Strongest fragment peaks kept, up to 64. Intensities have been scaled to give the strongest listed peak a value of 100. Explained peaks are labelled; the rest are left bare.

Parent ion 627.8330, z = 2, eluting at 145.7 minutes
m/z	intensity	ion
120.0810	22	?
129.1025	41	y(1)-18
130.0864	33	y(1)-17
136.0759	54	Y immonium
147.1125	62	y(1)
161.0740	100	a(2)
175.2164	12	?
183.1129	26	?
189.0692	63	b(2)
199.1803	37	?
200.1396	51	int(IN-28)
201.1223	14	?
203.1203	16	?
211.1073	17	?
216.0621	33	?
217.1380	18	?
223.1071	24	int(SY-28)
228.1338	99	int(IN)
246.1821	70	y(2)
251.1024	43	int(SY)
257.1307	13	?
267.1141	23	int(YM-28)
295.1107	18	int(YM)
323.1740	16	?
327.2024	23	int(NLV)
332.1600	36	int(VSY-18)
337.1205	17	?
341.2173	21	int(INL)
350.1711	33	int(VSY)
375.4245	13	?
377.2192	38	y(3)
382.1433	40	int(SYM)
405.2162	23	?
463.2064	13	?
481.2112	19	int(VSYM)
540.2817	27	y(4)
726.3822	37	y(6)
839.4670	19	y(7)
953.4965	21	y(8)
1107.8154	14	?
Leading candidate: GMINLVSYMVK [0.99]
Modifications: none; Chemical formula: C56H95N13O15S2; Theoretical neutral mass: 1253.6512 Da; Precursor mass error: +0.2 ppm; Bonds covered: 8 of 10; Protein match: Large ribosomal subunit protein uL30 (rpmD, B4F1K2); Residues: 46-56; Species: Proteus mirabilis; Measured neutral mass: 1253.651 Da; Order not shown by the fragments: G1-M2, V6-S7

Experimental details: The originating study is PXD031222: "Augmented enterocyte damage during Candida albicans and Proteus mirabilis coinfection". Organisms in this study: Candida albicans and Proteus mirabilis HI4320. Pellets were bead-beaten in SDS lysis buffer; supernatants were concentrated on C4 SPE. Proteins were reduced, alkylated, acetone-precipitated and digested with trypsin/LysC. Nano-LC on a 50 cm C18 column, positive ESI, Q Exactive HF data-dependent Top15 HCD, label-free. Sample conditions: strain: HI4320; medium: KBM cell culture medium; treatment: none (unconditioned medium); time: 5 h. Peptides were generated by digestion with trypsin. Acquired on Q Exactive HF.